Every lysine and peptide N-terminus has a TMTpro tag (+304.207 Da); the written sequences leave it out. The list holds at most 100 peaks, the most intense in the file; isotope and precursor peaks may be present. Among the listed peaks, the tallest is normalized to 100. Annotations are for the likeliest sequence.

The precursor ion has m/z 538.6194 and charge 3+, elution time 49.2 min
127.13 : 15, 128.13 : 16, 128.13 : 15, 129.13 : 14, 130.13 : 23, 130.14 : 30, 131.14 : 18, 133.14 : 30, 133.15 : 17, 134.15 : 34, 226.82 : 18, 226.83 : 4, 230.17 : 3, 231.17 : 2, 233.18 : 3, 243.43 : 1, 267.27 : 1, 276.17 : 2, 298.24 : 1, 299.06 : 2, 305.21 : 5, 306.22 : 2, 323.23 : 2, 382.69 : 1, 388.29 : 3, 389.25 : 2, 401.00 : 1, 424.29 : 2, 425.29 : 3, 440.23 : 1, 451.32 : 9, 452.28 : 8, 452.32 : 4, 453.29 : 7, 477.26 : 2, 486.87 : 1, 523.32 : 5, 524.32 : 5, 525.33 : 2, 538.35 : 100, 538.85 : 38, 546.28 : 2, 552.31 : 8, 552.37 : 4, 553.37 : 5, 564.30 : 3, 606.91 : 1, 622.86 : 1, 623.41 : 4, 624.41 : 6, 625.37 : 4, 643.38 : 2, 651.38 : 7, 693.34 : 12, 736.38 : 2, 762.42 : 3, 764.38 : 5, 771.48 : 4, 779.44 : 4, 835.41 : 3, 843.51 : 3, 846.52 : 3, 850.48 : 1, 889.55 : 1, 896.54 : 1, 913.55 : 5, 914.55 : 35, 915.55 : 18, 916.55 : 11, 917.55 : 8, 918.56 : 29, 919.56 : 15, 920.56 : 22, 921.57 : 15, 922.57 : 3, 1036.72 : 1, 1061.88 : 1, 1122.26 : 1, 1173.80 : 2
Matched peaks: 276.17 y(2) | 389.25 y(3) | 552.31 y(4) | 651.38 y(5) | 779.44 y(6) | 850.48 y(7) | 477.26 b(2) | 564.30 b(3) | 693.34 b(4) | 764.38 b(5) | 835.41 b(6) | 762.42 y(6)-NH3 | 546.28 b(3)-H2O | 736.38 a(5) | 305.21 whole tag | 127.13 tag reporter | 128.13 tag reporter | 128.13 tag reporter | 129.13 tag reporter | 130.13 tag reporter | 130.14 tag reporter | 131.14 tag reporter | 133.14 tag reporter | 133.15 tag reporter | 134.15 tag reporter | 306.22 whole tag iso1
Match: DGSEAAQVYITR
Chance of being right: 99%
Other contenders: none
Modified residues: only the fixed ones; Elemental formula: C63[13C]7H113N17[15N]2O24; Precursor error: -1.1 ppm; Share of listed intensity explained: 39%; Bond coverage: 9 of 11; Neutral mass: 1612.836 Da; Stretches of unproven order: D1-G2, T11-R12

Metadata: Enzymatic digestion was performed using trypsin. The spectra were recorded on Orbitrap Fusion Lumos.